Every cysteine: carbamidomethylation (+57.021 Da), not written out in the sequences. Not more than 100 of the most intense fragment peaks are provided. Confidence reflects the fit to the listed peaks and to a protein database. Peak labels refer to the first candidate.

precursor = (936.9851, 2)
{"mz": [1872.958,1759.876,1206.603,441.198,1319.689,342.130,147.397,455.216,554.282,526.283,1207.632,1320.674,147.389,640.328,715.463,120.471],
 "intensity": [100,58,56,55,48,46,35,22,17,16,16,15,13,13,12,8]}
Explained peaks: 1206.603 [y10]; 1319.689 [y11 +I]; 1759.876 [y15]; 455.216 [b4]; 554.282 [b5 +V]; 526.283 [a5]; 1872.958 [p]; 342.130 [int. PDE]; 441.198 [int. PDEV]
Peptide candidates:
1. IPDEVIDMVKEETQVK - 90%
Formula: C81H137N19O29S
Theoretical neutral mass: 1871.9550 Da
Intensity explained: 79%
Bonds covered: 4 of 15
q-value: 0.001

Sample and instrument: Species in the dataset: Spodoptera frugiperda and Trichoplusia ni. Experimental condition: strain: High Five; material: cells; extract: tryptic peptides, high pH reversed-phase prefractionated; method: MaxQuant Andromeda peak list, HCD FTMS. Cleaved with trypsin. The software merged each recognised isotope cluster into one peak at charge 1.